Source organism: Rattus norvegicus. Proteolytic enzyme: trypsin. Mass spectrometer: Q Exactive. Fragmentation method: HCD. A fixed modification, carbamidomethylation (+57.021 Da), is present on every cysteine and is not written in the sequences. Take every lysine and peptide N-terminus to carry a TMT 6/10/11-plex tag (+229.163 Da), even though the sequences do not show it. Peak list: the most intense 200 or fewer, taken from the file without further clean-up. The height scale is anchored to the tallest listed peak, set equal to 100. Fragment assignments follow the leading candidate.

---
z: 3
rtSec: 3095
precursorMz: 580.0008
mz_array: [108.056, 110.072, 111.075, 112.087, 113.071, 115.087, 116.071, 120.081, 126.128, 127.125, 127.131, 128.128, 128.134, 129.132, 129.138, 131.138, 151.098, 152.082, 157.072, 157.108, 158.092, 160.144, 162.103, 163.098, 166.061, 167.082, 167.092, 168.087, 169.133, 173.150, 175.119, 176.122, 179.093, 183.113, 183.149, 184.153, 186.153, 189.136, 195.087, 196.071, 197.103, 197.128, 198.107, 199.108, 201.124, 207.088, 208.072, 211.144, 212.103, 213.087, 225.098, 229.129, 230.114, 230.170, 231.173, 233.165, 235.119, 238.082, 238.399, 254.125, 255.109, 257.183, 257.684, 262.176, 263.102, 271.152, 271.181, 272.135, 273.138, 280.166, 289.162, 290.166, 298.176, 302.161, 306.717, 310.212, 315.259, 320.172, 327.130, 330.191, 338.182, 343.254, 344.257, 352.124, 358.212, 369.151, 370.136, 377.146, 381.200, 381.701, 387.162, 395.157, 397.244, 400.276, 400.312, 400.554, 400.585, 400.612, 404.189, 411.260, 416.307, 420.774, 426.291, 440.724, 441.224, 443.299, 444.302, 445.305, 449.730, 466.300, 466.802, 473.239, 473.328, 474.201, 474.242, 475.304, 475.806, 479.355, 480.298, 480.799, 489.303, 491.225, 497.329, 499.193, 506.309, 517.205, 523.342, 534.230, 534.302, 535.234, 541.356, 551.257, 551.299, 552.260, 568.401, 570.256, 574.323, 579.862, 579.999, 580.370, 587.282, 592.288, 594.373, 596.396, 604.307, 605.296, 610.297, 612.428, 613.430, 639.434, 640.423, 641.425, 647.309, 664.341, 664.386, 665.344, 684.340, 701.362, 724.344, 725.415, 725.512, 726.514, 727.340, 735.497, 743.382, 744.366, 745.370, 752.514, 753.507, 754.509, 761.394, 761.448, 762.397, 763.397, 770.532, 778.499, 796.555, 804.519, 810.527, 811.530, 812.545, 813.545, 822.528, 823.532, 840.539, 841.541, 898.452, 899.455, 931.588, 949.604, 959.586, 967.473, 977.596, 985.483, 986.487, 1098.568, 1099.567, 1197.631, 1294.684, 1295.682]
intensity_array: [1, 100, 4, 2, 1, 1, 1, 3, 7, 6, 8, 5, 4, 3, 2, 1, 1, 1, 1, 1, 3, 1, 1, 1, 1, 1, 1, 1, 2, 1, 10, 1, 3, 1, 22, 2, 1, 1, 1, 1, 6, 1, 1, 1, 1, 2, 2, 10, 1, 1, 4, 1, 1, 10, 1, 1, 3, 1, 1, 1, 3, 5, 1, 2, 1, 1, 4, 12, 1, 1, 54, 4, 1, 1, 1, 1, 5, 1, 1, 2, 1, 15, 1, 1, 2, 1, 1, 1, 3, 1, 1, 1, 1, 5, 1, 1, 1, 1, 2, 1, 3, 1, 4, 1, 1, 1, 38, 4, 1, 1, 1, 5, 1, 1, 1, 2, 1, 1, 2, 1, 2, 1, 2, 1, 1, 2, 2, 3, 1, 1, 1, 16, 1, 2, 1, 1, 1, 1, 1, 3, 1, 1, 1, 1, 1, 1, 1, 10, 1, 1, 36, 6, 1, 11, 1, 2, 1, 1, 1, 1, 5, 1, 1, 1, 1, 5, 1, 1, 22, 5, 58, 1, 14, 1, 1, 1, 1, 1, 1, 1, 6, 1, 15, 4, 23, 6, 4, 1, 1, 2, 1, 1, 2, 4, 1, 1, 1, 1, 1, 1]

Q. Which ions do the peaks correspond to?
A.
175.12: y1 +R
289.16: y2 +N
404.19: y3 +D
551.26: y4 +F
664.34: y5 +I
761.39: y6 +P
381.20: y6^2
898.45: y7 +H
449.73: y7^2
985.48: y8 +S
1098.57: y9 +L
1197.63: y10 +V
1294.68: y11 +P
343.25: b1 +L
444.30: b2 +T
541.36: b3 +P
640.42: b4 +V
753.51: b5 +L
840.54: b6 +S
977.60: b7 +H
489.30: b7^2
594.37: b9^2 +PI
725.42: b11^2 +FD
157.11: y1-H2O
158.09: y1-NH3
271.15: y2-H2O
272.14: y2-NH3
387.16: y3-NH3
534.23: y4-NH3
647.31: y5-NH3
743.38: y6-H2O
744.37: y6-NH3
440.72: y7-H2O^2
967.47: y8-H2O
426.29: b2-H2O
523.34: b3-H2O
735.50: b5-H2O
822.53: b6-H2O
959.59: b7-H2O
480.30: b7-H2O^2
315.26: a1
416.31: a2
612.43: a4
725.51: a5
812.55: a6
949.60: a7
574.32: prec-NH3^3
580.00: prec^3
169.13: int PV-CO
183.11: int LS-H2O
183.15: int PI-CO
197.10: int SH-CO
197.13: int PV
199.11: int TP
201.12: int LS
207.09: int SH-H2O
211.14: int PI
225.10: int SH
235.12: int HP
263.10: int FD
280.17: int TPV-H2O
298.18: int TPV
310.21: int PVL
320.17: int LSH-H2O
338.18: int LSH
358.21: int PIF
377.15: int FDN
397.24: int PVLS
411.26: int TPVL
473.24: int PIFD
534.30: int PVLSH
587.28: int PIFDN
110.07: immonium H
112.09: immonium R-NH3
120.08: immonium F
230.17: cleaved tag
126.13: tag reporter
127.13: tag reporter
127.13: tag reporter
128.13: tag reporter
128.13: tag reporter
129.13: tag reporter
129.14: tag reporter
131.14: tag reporter
111.08: immonium H+i
176.12: y1+i
184.15: int PI-CO+i
198.11: int SH-CO+i
231.17: cleaved tag+i
273.14: y2-NH3+i
290.17: y2+i
344.26: b1+i
381.70: y6^2+i
441.22: y7-H2O^2+i
445.31: b2+i
474.24: int PIFD+i
480.80: b7-H2O^2+i
535.23: y4-NH3+i
552.26: y4+i
613.43: a4+i
641.43: b4+i
665.34: y5+i
726.51: a5+i
745.37: y6-NH3+i
754.51: b5+i
762.40: y6+i
763.40: y6+2i
813.55: a6+i
823.53: b6-H2O+i
841.54: b6+i
899.46: y7+i
986.49: y8+i
1099.57: y9+i
1295.68: y11+i

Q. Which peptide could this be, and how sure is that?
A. LTPVLSHPIFDNR (confidence 0.99)

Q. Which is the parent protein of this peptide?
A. Transcription factor p65 (Rela, Q7TQN4), residues 175 to 187.